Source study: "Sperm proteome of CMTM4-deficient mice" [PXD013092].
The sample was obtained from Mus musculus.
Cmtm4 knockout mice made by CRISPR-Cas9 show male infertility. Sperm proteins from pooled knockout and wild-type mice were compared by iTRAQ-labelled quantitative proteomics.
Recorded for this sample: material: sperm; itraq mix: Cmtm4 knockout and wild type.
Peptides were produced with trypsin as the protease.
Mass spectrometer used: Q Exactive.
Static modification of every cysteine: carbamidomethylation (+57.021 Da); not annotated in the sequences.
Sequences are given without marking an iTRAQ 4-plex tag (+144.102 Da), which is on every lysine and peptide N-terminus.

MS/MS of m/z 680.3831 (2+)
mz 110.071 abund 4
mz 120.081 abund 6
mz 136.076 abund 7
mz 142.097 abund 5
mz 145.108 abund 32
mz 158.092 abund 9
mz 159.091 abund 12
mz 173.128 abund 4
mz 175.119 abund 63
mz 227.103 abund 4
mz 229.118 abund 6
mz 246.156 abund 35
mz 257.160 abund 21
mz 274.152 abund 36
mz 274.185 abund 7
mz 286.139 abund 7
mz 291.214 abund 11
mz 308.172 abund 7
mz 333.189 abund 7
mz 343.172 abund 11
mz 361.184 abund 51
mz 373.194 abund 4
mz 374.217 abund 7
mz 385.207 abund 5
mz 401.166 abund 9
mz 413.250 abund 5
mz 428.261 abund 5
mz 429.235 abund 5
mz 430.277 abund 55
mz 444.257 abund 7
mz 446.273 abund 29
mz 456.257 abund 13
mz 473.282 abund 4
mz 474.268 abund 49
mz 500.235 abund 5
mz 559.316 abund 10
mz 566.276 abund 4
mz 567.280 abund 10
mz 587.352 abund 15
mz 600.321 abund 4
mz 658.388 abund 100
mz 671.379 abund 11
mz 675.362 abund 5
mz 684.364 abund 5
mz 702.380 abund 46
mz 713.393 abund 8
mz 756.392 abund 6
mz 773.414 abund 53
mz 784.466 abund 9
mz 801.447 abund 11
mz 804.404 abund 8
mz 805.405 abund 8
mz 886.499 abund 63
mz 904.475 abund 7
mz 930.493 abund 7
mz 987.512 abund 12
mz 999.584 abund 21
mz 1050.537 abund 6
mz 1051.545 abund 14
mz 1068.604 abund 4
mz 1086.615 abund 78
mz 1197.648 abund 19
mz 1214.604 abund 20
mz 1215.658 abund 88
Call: ESIIDVEGVVR (almost certain, 99%)
Mods: only the fixed ones
Explained intensity: 75%
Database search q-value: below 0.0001
Precursor neutral mass: 1358.752 Da
Fragment ions:
145.108  intact tag
158.092  y1-NH3
175.119  y1
229.118  internal ID
246.156  a1
257.160  y2-NH3
274.152  b1
274.185  y2
286.139  internal VEG
333.189  a2
343.172  b2-H2O
361.184  b2
385.207  internal VEGV
401.166  internal DVEG
413.250  y4-NH3
429.235  internal SIID
430.277  y4
446.273  a3
456.257  b3-H2O
474.268  b3
559.316  y5
587.352  b4
658.388  y6
671.379  p-H2O^2+
684.364  b5-H2O
702.380  b5
756.392  y7-NH3
773.414  y7
801.447  b6
886.499  y8
930.493  b7
987.512  b8
999.584  y9
1068.604  y10-H2O
1086.615  y10